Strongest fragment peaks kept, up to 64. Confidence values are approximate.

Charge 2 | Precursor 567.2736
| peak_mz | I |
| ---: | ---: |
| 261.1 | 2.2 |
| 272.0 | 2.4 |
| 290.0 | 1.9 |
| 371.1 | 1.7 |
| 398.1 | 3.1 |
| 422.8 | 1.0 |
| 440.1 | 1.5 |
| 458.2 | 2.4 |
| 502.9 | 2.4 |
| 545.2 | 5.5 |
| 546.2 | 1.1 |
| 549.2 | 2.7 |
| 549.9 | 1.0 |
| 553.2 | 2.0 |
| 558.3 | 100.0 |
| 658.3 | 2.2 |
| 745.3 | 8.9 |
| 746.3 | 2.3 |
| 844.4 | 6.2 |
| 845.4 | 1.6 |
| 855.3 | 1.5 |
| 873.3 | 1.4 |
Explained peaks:
- y3 +GGK, 261.1
- y4 +H, 398.1
- y5 +F, 545.2
- y6 +L, 658.3
- y7 +S, 745.3
- y8 +V, 844.4
- y9++ +C[Carbamidomethyl], 502.9
- b2 +EC[Carbamidomethyl], 290.0
- b7, 873.3
- b2-H2O, 272.0
- b3-H2O, 371.1
- b4-H2O, 458.2
- b7-H2O, 855.3
- prec-H2O++, 558.3
- y5 isotope, 546.2
- y7 isotope, 746.3
- y8 isotope, 845.4
Shortlist:
1) EC[Carbamidomethyl]VSLFHGGK [99%]
Modifications: carbamidomethylation on C2
Calculated monoisotopic mass: 1132.5335 Da
Precursor error: -0.8 ppm
Cleavages seen: 7 of 9
Residues whose order the peaks leave open: G8-K10

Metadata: Fragmentation by CID; spectra measured on Orbitrap Fusion ETD. MS2 resolution: low (0.5 m/z tolerance). Origin: chemical peptide synthesis.